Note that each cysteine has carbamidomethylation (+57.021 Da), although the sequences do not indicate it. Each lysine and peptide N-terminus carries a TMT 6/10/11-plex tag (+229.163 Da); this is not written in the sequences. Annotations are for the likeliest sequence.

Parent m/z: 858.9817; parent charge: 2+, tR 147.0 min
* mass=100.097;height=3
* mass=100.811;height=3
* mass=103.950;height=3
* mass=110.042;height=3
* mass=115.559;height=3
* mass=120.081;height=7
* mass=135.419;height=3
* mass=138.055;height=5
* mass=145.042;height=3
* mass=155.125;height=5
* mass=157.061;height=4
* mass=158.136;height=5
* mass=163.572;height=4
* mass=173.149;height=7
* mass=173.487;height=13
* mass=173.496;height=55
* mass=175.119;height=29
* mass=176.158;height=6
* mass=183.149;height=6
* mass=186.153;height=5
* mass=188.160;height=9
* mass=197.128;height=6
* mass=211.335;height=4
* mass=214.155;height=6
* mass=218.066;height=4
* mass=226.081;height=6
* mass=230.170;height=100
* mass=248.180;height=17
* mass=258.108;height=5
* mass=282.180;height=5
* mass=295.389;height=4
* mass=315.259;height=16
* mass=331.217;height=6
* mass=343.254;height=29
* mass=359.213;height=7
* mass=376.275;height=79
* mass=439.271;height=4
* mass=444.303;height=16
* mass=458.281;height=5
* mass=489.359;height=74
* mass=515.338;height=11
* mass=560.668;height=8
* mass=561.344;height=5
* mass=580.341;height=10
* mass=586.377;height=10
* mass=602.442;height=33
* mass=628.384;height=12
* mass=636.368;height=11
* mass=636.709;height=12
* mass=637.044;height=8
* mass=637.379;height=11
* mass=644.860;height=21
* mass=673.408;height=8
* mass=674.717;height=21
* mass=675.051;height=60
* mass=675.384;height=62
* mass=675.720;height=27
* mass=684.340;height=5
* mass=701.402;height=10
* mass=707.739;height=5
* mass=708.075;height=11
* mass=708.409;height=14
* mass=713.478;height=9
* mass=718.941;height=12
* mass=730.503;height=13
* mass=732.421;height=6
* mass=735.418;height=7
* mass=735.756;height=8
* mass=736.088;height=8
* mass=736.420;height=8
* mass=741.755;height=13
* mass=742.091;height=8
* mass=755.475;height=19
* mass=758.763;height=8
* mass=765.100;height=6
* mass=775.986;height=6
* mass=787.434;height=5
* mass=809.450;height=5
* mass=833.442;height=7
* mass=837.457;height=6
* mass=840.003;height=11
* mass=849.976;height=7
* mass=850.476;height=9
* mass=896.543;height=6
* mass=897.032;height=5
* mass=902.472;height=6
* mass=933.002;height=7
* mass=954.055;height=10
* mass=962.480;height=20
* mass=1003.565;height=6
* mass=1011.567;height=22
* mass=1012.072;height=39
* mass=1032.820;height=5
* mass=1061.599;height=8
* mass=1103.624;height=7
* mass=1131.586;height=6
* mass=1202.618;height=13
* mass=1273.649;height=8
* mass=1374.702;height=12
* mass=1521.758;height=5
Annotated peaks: 175.119 (y(1)); 230.170 (intact tag); 315.259 (a(1)); 343.254 (b(1)); 444.303 (b(2)); 515.338 (b(3)); 586.377 (b(4)); 673.408 (b(5)); 755.475 (y(7)); 833.442 (b(6)); 849.976 (precursor-H2O++); 850.476 (precursor-H2O++ isotope); 962.480 (b(7)); 1131.586 (y(10)); 1202.618 (y(11)); 1273.649 (y(12)); 1374.702 (y(13))
Interpretation: LTAASCEPLASVLR - secure
Mods: only the fixed ones
Calculated mass: 1715.9443 Da
Precursor mass error: +2.6 ppm
Intensity explained: 24%
Backbone bonds with an ion: 8 of 13
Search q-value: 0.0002
Observed mass: 1715.949 Da
Order not fixed by the main ion series: P8-L13

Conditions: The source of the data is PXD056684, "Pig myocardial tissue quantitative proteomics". Species of origin: Sus scrofa domesticus. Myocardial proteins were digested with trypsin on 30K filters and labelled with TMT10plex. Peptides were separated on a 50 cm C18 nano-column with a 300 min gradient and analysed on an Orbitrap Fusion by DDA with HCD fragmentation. Recorded for this sample: strain: Large White; material: myocardial tissue. Enzyme used for proteolysis: trypsin. Spectra from Orbitrap Fusion, fragmentation method HCD.